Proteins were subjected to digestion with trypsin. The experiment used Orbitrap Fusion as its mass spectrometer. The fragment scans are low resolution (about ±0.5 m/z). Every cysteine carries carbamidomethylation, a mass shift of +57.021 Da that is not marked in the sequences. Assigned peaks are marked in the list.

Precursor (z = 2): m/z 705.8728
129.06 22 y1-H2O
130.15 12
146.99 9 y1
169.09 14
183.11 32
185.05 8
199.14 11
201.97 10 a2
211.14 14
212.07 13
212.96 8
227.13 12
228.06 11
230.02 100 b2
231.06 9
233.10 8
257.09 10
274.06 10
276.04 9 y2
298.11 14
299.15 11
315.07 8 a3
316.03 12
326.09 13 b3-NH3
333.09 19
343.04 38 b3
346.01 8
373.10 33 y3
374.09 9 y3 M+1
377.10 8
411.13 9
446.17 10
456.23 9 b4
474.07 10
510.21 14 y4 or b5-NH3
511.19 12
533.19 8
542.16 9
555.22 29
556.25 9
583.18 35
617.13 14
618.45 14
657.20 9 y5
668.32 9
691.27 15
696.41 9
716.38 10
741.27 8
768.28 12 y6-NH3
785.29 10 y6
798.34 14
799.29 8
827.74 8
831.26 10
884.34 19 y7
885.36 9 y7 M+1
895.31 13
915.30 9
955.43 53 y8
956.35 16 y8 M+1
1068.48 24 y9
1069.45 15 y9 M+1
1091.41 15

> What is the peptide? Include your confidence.
* DNLIAVQFHPEK | 0.99

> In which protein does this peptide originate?
Imidazole glycerol phosphate synthase subunit HisH (hisH, Q113E7), residues 178 to 189.

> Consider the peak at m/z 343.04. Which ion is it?
mz=343.04; ion=b3; description=the first 3 residues (DNL), charge 1+

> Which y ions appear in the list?
y1, y2, y3, y5, y6, y7, y8 and y9.

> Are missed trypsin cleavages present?
It has none.